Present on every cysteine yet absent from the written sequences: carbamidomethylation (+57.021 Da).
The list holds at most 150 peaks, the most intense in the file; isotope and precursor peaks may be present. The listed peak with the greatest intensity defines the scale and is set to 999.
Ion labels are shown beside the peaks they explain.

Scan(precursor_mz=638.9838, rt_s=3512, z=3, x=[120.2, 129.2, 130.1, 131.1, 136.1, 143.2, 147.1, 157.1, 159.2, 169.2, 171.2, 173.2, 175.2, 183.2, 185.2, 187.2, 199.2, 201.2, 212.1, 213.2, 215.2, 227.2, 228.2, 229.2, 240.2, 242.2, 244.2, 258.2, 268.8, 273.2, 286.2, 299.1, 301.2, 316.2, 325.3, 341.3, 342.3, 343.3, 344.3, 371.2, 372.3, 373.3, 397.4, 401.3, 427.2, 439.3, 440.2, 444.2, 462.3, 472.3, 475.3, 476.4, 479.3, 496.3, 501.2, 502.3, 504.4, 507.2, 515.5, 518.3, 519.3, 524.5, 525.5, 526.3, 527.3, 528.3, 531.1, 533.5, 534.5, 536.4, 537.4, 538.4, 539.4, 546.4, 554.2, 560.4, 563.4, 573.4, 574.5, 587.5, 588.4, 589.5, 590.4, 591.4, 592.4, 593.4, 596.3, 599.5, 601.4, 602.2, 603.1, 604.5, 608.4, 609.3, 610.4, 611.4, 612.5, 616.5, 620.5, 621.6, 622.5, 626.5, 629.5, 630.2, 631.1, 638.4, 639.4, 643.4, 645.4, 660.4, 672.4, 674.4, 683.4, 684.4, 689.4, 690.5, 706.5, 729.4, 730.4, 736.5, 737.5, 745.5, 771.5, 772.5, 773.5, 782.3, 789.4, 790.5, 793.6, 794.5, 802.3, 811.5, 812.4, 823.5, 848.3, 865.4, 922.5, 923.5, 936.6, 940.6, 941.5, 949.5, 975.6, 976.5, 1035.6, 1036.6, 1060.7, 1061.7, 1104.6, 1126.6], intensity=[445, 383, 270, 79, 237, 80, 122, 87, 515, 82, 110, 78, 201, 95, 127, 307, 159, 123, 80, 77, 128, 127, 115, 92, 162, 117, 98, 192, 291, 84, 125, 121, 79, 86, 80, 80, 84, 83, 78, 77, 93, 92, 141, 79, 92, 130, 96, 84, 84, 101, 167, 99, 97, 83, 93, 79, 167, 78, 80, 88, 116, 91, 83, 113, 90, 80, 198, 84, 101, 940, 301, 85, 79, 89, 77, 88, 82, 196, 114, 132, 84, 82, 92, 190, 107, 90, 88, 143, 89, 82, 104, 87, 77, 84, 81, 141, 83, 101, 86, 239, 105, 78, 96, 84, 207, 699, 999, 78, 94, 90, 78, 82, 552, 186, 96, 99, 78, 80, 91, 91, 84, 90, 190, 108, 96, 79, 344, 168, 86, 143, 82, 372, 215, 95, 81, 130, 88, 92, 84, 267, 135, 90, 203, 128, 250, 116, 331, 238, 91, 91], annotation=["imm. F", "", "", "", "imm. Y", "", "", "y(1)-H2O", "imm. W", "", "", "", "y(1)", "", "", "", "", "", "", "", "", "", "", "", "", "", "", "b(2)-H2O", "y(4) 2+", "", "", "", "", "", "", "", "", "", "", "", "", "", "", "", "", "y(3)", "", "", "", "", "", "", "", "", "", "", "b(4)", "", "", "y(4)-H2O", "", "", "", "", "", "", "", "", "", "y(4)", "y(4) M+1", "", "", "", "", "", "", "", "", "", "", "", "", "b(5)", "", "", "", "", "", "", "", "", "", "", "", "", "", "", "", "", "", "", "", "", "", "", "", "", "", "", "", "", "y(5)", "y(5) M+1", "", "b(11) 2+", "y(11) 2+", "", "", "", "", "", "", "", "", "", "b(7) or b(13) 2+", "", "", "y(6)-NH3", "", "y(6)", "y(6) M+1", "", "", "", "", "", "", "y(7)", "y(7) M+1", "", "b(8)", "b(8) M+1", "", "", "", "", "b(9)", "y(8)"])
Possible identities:
#1 KFDISPTWEQFPTYR, 99%
Formula: C91H127N21O25
Calculated monoisotopic mass: 1913.9312 Da
Share of listed intensity explained: 31%
Backbone bonds with an ion: 9 of 14
From protein: NADH dehydrogenase [ubiquinone] iron-sulfur protein 3, mitochondrial (A0A913XZ70)

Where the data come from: The sample was obtained from Exaiptasia diaphana. Sample conditions: material: host tissue fraction (symbionts removed). The protease here was trypsin. The instrument in this experiment was Orbitrap Fusion Lumos; ions were fragmented by HCD. The fragment scans are low resolution (about ±0.5 m/z).